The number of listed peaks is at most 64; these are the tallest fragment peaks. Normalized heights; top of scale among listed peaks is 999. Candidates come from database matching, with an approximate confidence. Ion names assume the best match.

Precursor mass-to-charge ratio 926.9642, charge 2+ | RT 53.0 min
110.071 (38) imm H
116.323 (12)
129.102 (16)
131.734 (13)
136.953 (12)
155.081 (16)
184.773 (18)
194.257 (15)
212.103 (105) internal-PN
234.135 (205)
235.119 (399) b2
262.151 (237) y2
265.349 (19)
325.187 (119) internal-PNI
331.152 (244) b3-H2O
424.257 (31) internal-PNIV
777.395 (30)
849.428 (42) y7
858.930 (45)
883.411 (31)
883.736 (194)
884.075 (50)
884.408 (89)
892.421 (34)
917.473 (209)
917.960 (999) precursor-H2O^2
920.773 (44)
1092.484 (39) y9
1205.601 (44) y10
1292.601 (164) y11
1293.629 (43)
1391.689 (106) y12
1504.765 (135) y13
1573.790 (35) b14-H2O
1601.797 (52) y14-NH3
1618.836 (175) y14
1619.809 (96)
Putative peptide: HPNIVSLQDVLMQ(+0.98)DSR, 90% or HPNIVSLQ(+0.98)DVLMQDSR, 10%
The peaks do not settle the modification site.
PTMs: deamidation on Q13 | Formula: C78H129N23O27S | Theoretical neutral mass: 1851.9149 Da | Explained intensity: 71% | Backbone bonds with an ion: 8 of 15 | Species: Homo sapiens | Neutral mass: 1851.914 Da

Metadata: The sample comes from Homo sapiens. Protease: trypsin. Tandem mass spectra were obtained by HCD.